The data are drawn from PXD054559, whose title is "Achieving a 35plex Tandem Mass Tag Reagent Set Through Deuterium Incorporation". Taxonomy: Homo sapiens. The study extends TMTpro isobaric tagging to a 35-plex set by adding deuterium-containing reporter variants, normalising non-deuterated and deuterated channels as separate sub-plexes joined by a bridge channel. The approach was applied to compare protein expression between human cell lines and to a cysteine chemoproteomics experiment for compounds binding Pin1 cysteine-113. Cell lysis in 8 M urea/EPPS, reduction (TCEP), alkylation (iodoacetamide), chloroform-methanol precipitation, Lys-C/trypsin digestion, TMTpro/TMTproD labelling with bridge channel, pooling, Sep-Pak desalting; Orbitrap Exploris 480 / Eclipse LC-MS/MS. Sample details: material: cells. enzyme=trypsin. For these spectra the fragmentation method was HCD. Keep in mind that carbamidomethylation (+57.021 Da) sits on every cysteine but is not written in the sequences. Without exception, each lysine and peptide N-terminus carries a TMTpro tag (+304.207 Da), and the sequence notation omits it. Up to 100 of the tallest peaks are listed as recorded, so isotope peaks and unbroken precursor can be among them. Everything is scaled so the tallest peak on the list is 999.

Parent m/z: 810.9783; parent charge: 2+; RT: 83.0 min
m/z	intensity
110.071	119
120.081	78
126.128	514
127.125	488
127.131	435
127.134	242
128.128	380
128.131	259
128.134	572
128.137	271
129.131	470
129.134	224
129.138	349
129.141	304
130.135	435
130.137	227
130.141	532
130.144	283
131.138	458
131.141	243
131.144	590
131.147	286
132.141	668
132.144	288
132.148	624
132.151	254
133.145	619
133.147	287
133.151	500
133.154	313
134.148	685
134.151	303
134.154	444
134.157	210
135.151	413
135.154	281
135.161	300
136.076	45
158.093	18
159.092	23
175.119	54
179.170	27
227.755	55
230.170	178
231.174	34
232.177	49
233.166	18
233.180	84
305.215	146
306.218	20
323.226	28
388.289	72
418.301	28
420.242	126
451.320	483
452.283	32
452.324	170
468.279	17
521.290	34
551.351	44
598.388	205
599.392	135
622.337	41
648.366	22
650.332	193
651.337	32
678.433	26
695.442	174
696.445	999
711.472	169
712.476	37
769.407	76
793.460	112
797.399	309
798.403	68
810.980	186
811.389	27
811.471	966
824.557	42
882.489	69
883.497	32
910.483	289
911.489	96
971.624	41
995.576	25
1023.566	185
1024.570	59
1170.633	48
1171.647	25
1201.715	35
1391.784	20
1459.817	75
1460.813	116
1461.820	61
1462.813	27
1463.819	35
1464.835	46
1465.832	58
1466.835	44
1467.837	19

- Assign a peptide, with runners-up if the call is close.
  - DTEFILFK (firm)

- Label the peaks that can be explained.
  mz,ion
134.148,reporter
132.141,reporter
132.148,reporter
133.145,reporter
131.144,reporter
128.134,reporter
130.141,reporter
126.128,reporter
133.151,reporter
127.125,reporter
451.320,y_1+
129.131,reporter
131.138,reporter
134.154,reporter
130.135,reporter
127.131,reporter
135.151,reporter
128.128,reporter
129.138,reporter
133.154,reporter
797.399,b_4+
129.141,reporter
134.151,reporter
135.161,reporter
910.483,b_5+
132.144,reporter
133.147,reporter
131.147,reporter
130.144,reporter
135.154,reporter
128.137,reporter
128.131,reporter
132.151,reporter
131.141,reporter
127.134,reporter
130.137,reporter
129.134,reporter
134.157,reporter
598.388,y_2+
650.332,b_3+
810.980,prec++
1023.566,b_6+
452.324,y_1+ isotope
711.472,y_3+
305.215,intact tag
599.392,y_2+ isotope
420.242,b_1+
911.489,b_5+ isotope
120.081,imm(F)
769.407,a_4+
882.489,a_5+
798.403,b_4+ isotope
1024.570,b_6+ isotope
1170.633,b_7+
824.557,y_4+
622.337,a_3+
971.624,y_5+
712.476,y_3+ isotope
1201.715,y_7+
521.290,b_2+
651.337,b_3+ isotope
883.497,a_5+ isotope
995.576,a_6+
306.218,intact tag isotope